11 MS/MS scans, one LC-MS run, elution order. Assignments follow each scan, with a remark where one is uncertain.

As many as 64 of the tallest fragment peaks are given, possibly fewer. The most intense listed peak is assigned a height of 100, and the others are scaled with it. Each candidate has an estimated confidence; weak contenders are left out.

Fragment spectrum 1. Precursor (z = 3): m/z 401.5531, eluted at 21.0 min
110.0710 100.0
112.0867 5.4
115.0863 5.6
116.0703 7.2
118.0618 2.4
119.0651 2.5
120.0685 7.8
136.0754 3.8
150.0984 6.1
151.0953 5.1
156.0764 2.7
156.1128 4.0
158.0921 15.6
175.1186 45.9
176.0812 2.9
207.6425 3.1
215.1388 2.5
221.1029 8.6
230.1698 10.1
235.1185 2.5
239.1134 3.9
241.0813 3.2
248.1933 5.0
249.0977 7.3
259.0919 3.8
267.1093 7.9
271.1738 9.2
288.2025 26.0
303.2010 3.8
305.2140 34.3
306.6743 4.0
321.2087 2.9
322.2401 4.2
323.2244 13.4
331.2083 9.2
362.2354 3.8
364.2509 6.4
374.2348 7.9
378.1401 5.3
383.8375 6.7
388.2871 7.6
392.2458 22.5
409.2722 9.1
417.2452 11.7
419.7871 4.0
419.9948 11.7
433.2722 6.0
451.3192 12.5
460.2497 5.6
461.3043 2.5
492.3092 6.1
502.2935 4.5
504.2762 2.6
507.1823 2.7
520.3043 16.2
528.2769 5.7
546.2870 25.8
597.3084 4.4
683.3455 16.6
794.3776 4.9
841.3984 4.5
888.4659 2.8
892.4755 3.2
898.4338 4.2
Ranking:
- [TMTpro]-SQHEELR | 99%
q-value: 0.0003
Source protein: Golgi integral membrane protein 4 (Golim4, Q8BXA1)
Ions assigned: imm(H) at 110.0710 | y1 at 175.1186 | intact tag at 305.2140 | y2 at 288.2025 | y4 at 546.2870 | b1 at 392.2458 | y5 at 683.3455 | b2 at 520.3043 | y1-17 at 158.0921 | y3 at 417.2452 | y2-17 at 271.1738 | HE internal at 267.1093 | HE-18 internal at 249.0977 | a1 at 364.2509 | a2 at 492.3092 | y4-18 at 528.2769 | imm(R-17) at 112.0867 | y6-17 at 794.3776 | b2-18 at 502.2935 | HE-28 internal at 239.1134 | EE internal at 259.0919 | EE-18 internal at 241.0813

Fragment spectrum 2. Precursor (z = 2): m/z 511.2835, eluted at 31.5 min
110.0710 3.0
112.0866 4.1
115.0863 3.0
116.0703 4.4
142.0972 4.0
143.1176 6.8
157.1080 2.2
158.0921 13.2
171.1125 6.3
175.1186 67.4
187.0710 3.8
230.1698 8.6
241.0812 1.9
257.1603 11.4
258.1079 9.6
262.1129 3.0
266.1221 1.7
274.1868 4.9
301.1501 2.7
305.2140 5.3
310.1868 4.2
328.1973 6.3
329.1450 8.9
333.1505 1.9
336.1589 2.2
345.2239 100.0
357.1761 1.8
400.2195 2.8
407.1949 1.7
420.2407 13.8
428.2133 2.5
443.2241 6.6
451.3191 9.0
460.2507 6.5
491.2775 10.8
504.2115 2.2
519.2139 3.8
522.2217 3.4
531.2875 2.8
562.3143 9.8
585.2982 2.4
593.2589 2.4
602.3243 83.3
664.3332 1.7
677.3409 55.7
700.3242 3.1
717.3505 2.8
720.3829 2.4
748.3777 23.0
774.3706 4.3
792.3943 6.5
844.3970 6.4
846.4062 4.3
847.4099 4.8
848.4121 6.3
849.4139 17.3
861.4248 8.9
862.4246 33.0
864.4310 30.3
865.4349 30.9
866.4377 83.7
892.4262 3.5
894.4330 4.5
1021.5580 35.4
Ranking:
- [TMTpro]-DAADAVR | 99%
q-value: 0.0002
Source protein: Serine/arginine-rich splicing factor 3 (Srsf3, P84104)
Ions assigned: y3 at 345.2239 | y6 at 602.3243 | y1 at 175.1186 | b4 at 677.3409 | parent at 1021.5580 | b5 at 748.3777 | b1 at 420.2407 | y1-17 at 158.0921 | y2-17 at 257.1603 | b2 at 491.2775 | b3 at 562.3143 | AAD internal at 258.1079 | AADA internal at 329.1450 | AV-28 internal at 143.1176 | y4-17 at 443.2241 | y4 at 460.2507 | y3-17 at 328.1973 | AV internal at 171.1125 | intact tag at 305.2140 | y2 at 274.1868 | imm(R-17) at 112.0866 | AD internal at 187.0710 | y5 at 531.2875 | a5 at 720.3829 | y6-17 at 585.2982 | y1-18 at 157.1080 | ADAV internal at 357.1761

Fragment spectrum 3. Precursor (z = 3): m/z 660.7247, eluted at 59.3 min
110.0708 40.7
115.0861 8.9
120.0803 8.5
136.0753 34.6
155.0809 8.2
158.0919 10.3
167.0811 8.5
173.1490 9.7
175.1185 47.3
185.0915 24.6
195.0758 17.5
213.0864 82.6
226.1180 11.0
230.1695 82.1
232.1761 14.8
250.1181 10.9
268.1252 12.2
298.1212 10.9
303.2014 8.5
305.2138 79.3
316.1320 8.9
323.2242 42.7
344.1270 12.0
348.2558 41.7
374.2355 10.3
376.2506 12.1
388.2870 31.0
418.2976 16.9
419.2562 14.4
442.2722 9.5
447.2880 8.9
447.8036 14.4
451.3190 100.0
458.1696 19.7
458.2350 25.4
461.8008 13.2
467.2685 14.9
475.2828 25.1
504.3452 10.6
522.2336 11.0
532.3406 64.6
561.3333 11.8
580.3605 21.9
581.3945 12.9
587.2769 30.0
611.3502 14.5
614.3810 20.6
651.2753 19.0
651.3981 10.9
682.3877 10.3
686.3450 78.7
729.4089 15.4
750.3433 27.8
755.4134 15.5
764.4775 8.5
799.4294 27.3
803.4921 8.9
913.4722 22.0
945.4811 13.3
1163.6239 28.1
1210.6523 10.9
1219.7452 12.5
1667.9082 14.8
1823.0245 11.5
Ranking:
- [TMTpro]-K[TMTpro]NAITDDYK[TMTpro] | 90%
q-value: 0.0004
Source protein: MAP kinase-activated protein kinase 2 (Mapkapk2, P49138)
Ions assigned: y1 at 451.3190 | intact tag at 305.2138 | imm(Y) at 136.0753 | y2 at 614.3810 | y3 at 729.4089 | y5 at 945.4811 | b3^2+ at 461.8008

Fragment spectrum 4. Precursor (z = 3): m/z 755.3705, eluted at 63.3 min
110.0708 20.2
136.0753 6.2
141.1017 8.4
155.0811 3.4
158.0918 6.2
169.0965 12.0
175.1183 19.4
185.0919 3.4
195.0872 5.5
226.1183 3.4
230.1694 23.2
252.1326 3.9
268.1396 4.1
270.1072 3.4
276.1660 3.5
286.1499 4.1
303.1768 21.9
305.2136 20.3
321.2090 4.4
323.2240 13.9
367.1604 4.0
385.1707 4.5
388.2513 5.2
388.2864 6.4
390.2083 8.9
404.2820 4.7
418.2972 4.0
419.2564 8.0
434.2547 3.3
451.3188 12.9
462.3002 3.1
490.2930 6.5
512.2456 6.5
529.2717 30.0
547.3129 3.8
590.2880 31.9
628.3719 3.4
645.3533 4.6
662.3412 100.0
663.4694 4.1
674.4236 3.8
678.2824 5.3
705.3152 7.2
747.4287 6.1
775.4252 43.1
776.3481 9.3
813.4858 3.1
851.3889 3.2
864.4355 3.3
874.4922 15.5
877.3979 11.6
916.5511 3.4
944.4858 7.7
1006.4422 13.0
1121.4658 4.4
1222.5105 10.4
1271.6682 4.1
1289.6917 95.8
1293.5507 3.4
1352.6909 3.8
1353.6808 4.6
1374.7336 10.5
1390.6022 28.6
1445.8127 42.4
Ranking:
- [TMTpro]-NAGDLVPATDETADAESGAR | 99%
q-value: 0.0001
Source protein: CDKN2A-interacting protein (Cdkn2aip, Q8BI72)
Ions assigned: b4 at 662.3412 | b5 at 775.4252 | y6 at 590.2880 | y14 at 1390.6022 | y3 at 303.1768 | intact tag at 305.2136 | y1 at 175.1183 | b6 at 874.4922 | y10 at 1006.4422 | PA internal at 169.0965 | y9 at 877.3979 | y12 at 1222.5105 | y8 at 776.3481 | y4 at 390.2083 | PA-28 internal at 141.1017 | b1 at 419.2564 | y7 at 705.3152 | b2 at 490.2930 | y1-17 at 158.0918 | a5 at 747.4287 | PATD internal at 385.1707 | y11 at 1121.4658 | y3-17 at 286.1499 | b3 at 547.3129 | y13 at 1293.5507 | a2 at 462.3002

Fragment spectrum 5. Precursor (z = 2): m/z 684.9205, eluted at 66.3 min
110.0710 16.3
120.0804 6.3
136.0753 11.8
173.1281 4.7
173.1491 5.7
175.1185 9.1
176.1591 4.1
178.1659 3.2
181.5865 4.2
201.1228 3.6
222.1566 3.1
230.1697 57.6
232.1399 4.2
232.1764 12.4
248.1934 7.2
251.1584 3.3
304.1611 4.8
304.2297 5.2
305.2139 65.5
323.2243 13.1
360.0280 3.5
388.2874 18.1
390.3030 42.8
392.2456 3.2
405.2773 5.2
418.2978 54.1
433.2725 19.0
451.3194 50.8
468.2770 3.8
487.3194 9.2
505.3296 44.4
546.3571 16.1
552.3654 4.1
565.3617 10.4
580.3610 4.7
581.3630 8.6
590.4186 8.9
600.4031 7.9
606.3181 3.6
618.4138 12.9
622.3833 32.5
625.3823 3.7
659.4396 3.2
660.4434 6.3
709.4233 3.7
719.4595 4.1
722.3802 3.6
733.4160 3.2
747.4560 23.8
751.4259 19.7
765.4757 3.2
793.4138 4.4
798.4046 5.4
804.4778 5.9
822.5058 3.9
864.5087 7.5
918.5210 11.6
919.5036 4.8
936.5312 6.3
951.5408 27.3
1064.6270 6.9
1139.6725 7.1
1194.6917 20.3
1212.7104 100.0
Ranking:
- [TMTpro]-ISIEGNK[TMTpro] | 90%
- [TMTpro]-LSLEGNK[TMTpro] | 5%
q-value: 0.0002
Ions assigned, taking the likeliest candidate: intact tag at 305.2139 | b1 at 418.2978 | y1 at 451.3194 | b2 at 505.3296 | a1 at 390.3030 | y3 at 622.3833 | y6 at 951.5408 | b4 at 747.4560 | y4 at 751.4259 | b3 at 618.4138 | b6 at 918.5210 | y2 at 565.3617 | b2-18 at 487.3194 | a3 at 590.4186 | b3-18 at 600.4031 | y5 at 864.5087 | b5 at 804.4778 | SI-28 internal at 173.1281 | a4 at 719.4595 | SI internal at 201.1228 | y4-18 at 733.4160

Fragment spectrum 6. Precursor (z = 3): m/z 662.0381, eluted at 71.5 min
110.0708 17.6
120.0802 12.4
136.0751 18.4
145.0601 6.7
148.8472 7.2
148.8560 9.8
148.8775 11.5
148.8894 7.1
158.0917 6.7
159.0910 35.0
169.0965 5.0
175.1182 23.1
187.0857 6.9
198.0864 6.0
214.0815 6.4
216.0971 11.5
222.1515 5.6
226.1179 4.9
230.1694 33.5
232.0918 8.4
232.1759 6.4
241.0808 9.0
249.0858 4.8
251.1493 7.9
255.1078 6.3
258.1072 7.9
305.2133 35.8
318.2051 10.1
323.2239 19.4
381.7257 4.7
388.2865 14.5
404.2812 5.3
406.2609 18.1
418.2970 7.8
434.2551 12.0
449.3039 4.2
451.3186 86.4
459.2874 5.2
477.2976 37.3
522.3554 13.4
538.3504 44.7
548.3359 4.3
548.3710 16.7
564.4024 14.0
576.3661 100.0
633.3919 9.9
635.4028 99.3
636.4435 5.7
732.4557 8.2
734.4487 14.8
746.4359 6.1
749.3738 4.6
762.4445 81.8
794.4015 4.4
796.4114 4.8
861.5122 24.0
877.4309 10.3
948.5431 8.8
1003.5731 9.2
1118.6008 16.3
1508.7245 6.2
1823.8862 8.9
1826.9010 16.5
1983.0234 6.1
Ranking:
- [TMTpro]-TAVWVSGSQEPSK[TMTpro] | 99%
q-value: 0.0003
Source protein: Endothelial protein C receptor (Procr, Q64695)
Ions assigned: b3 at 576.3661 | y3 at 635.4028 | y1 at 451.3186 | b4 at 762.4445 | y2 at 538.3504 | b2 at 477.2976 | intact tag at 305.2133 | imm(W) at 159.0910 | b5 at 861.5122 | b1 at 406.2609 | a3 at 548.3710 | a4 at 734.4487 | SQ internal at 216.0971 | y3^2+ at 318.2051 | b6 at 948.5431 | SGS internal at 232.0918 | QE internal at 258.1072 | SG internal at 145.0601 | SGS-18 internal at 214.0815 | y4-18 at 746.4359 | SQ-18 internal at 198.0864 | b2-18 at 459.2874 | a2 at 449.3039

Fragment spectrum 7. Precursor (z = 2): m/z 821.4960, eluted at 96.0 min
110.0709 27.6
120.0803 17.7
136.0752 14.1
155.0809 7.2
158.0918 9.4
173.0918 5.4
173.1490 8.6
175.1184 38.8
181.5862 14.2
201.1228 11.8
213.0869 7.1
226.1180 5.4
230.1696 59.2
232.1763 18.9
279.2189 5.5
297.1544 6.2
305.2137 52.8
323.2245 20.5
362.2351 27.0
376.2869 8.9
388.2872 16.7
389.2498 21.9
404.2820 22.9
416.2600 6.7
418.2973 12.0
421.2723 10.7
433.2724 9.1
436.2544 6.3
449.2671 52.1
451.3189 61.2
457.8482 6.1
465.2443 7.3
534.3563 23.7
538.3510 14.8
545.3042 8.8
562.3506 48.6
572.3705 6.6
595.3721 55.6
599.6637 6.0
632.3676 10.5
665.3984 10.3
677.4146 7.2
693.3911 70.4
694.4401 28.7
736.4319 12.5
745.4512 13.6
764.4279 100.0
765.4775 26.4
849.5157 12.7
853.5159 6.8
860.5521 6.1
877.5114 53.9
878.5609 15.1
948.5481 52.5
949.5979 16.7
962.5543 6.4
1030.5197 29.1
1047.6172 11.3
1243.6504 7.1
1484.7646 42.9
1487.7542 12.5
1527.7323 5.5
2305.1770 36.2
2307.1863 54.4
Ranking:
- [TMTpro]-GSIMALAVGSK[TMTpro] | 99%
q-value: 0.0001
Source protein: Collagen alpha-3(VI) chain (Col6a3, E9PWQ3)
Ions assigned: b5 at 764.4279 | b4 at 693.3911 | y1 at 451.3189 | y3 at 595.3721 | b6 at 877.5114 | intact tag at 305.2137 | b7 at 948.5481 | b2 at 449.2671 | b3 at 562.3506 | y4 at 694.4401 | b1 at 362.2351 | y5 at 765.4775 | a3 at 534.3563 | y7 at 949.5979 | y6 at 878.5609 | y2 at 538.3510 | a6 at 849.5157 | a5 at 736.4319 | SI internal at 201.1228 | b8 at 1047.6172 | a2 at 421.2723 | y10-17^2+ at 632.3676 | a4 at 665.3984 | y4-17 at 677.4146 | y6-18 at 860.5521

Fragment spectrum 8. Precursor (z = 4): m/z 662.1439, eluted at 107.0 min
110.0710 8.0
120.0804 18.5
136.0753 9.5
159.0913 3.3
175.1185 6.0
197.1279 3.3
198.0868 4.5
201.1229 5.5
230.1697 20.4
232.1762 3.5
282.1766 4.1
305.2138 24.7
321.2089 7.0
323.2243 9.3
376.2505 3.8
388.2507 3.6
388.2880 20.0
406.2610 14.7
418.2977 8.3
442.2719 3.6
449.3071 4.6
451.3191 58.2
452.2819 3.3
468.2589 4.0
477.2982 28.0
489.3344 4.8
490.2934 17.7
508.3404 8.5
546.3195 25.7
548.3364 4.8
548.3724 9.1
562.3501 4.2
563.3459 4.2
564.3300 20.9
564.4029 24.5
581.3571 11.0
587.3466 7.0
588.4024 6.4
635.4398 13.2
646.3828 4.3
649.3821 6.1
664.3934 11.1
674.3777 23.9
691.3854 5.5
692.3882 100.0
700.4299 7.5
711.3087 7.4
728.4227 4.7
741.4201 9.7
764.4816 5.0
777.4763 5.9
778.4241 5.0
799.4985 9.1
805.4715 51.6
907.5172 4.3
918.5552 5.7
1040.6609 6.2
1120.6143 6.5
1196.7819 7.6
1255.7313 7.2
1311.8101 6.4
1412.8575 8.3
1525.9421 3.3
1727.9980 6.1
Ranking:
- [TMTpro]-TASQLLSDLTDK[TMTpro]EALK[TMTpro] | 99%
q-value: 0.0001
Source protein: DNA repair protein RAD50 (Rad50, P70388)
Ions assigned: b4 at 692.3882 | y1 at 451.3191 | b5 at 805.4715 | b2 at 477.2982 | b3-18 at 546.3195 | intact tag at 305.2138 | y2 at 564.4029 | b4-18 at 674.3777 | b3 at 564.3300 | b1 at 406.2610 | y3 at 635.4398 | a4 at 664.3934 | y7 at 1412.8575 | y5 at 1196.7819 | b8 at 1120.6143 | y6 at 1311.8101 | TDK[TMTpro] internal at 649.3821 | y10 at 1727.9980 | a5 at 777.4763 | b6 at 918.5552 | LS internal at 201.1229 | TDK[TMTpro]E internal at 778.4241 | y4 at 764.4816 | DK[TMTpro] internal at 548.3364 | a2 at 449.3071 | K[TMTpro]E internal at 562.3501 | y8 at 1525.9421

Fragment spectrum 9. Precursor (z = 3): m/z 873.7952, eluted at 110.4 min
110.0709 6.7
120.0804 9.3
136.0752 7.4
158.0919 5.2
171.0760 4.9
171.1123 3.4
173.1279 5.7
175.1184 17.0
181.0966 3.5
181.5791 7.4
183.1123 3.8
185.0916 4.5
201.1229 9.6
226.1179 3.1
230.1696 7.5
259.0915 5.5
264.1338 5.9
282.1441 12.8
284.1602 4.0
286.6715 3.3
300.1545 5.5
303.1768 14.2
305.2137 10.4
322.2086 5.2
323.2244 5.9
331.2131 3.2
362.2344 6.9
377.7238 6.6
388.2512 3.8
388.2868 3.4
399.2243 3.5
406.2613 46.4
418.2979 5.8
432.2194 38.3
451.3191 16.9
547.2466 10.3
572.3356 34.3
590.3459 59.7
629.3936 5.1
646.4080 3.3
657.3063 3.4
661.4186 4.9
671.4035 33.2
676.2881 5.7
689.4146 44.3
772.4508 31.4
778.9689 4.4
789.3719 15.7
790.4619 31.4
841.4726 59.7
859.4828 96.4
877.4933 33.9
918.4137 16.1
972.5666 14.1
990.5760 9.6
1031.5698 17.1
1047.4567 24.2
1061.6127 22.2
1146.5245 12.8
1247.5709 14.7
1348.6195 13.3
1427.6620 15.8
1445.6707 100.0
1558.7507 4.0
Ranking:
- [TMTpro]-TPSVTSLALPTTVEELEDEGAR | 99%
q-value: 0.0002
Source protein: U3 small nucleolar RNA-associated protein 14 homolog A (Utp14a, Q640M1)
Ions assigned: y13 at 1445.6707 | b6-18 at 859.4828 | b3 at 590.3459 | b1 at 406.2613 | b4 at 689.4146 | y4 at 432.2194 | b3-18 at 572.3356 | b6 at 877.4933 | b4-18 at 671.4035 | b5 at 790.4619 | b5-18 at 772.4508 | y9 at 1047.4567 | b8 at 1061.6127 | y1 at 175.1184 | y8 at 918.4137 | y13-18 at 1427.6620 | y7 at 789.3719 | y11 at 1247.5709 | y3 at 303.1768 | b7-18 at 972.5666 | y12 at 1348.6195 | y10 at 1146.5245 | PTT-18 internal at 282.1441 | intact tag at 305.2137 | y5 at 547.2466 | b7 at 990.5760 | VT internal at 201.1229 | VT-28 internal at 173.1279 | y6 at 676.2881 | EE internal at 259.0915 | PTT internal at 300.1545 | y1-17 at 158.0919 | a4 at 661.4186 | PS internal at 185.0916 | PSV internal at 284.1602 | y14 at 1558.7507 | VT-18 internal at 183.1123 | PTTV internal at 399.2243 | PTTVEE internal at 657.3063

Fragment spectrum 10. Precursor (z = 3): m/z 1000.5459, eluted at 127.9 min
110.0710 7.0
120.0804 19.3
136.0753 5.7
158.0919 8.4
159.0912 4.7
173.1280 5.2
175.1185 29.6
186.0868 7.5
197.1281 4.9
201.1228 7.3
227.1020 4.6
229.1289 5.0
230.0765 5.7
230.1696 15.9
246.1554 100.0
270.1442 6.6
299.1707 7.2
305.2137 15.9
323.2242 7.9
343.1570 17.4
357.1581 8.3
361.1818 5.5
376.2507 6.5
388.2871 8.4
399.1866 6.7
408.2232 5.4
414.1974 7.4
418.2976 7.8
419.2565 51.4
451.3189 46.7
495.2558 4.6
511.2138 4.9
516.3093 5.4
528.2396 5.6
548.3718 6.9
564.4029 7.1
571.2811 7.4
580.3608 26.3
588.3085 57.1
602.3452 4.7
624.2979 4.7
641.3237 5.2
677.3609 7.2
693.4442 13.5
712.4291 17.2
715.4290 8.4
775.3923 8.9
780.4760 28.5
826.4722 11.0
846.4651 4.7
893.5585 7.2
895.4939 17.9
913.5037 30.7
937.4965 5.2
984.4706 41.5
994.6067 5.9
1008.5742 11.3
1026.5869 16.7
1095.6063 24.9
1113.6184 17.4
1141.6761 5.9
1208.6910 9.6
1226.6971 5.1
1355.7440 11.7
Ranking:
- [TMTpro]-NPPVNSLSLEC[Carbamidomethyl]LTEFTISLEK[TMTpro] | 99%
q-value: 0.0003
Source protein: Enoyl-CoA delta isomerase 1, mitochondrial (Eci1, P42125)
Ions assigned: b1 at 419.2565 | y1 at 451.3189 | b6 at 913.5037 | y4 at 780.4760 | y2 at 580.3608 | b8-18 at 1095.6063 | imm(F) at 120.0804 | b6-18 at 895.4939 | b8 at 1113.6184 | b4 at 712.4291 | b7 at 1026.5869 | intact tag at 305.2137 | y3 at 693.4442 | b10 at 1355.7440 | b7-18 at 1008.5742 | b5 at 826.4722 | b9-18 at 1208.6910 | SL internal at 201.1228 | y5 at 893.5585 | y7 at 1141.6761 | y6 at 994.6067 | b2 at 516.3093 | PPVN internal at 408.2232 | SL-28 internal at 173.1280 | b9 at 1226.6971 | PV internal at 197.1281 | PPVNS internal at 495.2558

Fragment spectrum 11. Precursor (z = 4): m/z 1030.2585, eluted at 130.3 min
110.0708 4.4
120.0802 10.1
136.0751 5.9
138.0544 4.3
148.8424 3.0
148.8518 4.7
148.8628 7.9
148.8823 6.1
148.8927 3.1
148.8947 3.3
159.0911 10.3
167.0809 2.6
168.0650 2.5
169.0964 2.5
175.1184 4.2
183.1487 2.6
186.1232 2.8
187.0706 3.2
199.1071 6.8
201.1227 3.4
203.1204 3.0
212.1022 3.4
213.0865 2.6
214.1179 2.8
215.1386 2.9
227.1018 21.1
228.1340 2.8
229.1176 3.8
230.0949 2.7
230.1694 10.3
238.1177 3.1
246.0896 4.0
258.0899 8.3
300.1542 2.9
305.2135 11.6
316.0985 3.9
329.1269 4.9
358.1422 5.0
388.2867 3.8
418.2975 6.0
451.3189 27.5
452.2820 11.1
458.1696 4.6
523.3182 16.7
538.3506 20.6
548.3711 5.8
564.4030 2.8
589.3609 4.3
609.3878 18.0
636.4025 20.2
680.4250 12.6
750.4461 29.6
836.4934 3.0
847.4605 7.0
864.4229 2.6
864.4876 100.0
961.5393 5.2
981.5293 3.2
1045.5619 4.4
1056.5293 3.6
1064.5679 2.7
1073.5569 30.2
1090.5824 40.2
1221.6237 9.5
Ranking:
- [TMTpro]-FALNNPEMVEGLVLMNVNPC[Carbamidomethyl]AEGWM[Oxidation]DWAASK[TMTpro] | 65%
- [TMTpro]-FALNNPEMVEGLVLM[Oxidation]NVNPC[Carbamidomethyl]AEGWMDWAASK[TMTpro] | 25%
Source protein: Protein NDRG1 (Ndrg1, Q62433)
Ions assigned, taking the likeliest candidate: b5 at 864.4876 | b7 at 1090.5824 | b7-17 at 1073.5569 | b4 at 750.4461 | y1 at 451.3189 | PE internal at 227.1018 | y2 at 538.3506 | b3 at 636.4025 | y3 at 609.3878 | b2 at 523.3182 | y4 at 680.4250 | intact tag at 305.2135 | b1 at 452.2820 | imm(W) at 159.0911 | imm(F) at 120.0802 | b8 at 1221.6237 | PC[Carbamidomethyl] internal at 258.0899 | b5-17 at 847.4605 | PE-28 internal at 199.1071 | b6 at 961.5393 | PEM internal at 358.1422 | PC[Carbamidomethyl]A internal at 329.1269 | PC[Carbamidomethyl]AE internal at 458.1696 | MN internal at 246.0896 | VE internal at 229.1176 | NP internal at 212.1022 | VE-28 internal at 201.1227 | EG internal at 187.0706 | y6 at 981.5293 | a5 at 836.4934 | EGL internal at 300.1542 | NV internal at 214.1179 | NV-28 internal at 186.1232 | LN internal at 228.1340 | y7-64 at 1064.5679 | PC[Carbamidomethyl]-28 internal at 230.0949

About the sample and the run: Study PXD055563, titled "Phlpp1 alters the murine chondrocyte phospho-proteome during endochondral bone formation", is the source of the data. The sample derives from Mus musculus. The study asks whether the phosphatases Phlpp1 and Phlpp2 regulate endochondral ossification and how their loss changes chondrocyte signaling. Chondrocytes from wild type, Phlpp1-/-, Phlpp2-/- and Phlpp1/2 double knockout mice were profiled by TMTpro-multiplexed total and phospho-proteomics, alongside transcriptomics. Sample conditions: material: chondrocytes; extract: total protein (unenriched); fraction: 10. Enzyme used for proteolysis: trypsin. Recorded on Orbitrap Fusion Lumos.